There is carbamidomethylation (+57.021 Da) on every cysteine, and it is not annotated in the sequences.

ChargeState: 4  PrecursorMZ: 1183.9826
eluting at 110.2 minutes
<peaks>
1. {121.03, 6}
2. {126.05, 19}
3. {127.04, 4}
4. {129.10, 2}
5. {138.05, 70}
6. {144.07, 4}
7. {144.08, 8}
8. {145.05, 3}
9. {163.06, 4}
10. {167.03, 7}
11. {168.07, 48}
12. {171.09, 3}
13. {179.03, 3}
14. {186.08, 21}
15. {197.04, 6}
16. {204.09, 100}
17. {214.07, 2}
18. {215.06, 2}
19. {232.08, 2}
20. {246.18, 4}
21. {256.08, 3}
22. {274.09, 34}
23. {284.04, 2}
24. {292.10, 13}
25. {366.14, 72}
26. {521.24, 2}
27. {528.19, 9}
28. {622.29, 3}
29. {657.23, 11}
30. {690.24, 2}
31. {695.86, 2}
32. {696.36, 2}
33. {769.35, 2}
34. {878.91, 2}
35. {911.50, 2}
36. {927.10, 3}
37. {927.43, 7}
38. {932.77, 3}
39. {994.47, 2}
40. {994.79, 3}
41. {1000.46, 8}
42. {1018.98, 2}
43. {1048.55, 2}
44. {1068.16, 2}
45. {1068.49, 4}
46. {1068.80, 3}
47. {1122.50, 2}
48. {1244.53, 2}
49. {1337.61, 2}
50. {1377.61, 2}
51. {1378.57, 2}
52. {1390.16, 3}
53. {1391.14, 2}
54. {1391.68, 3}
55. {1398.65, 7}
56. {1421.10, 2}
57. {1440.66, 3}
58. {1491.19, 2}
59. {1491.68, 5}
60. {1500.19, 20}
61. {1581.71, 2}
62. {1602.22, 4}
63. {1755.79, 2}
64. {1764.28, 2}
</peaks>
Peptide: no peptide assigned

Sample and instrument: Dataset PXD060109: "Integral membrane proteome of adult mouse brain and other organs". organism=Mus musculus. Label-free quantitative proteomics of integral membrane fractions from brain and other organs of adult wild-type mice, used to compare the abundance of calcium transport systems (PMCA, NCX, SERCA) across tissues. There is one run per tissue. Sample details: genotype: wild type; material: skeletal muscle; extract: integral membrane fraction (carbonate-extracted); time: adult. Digestion was done with trypsin.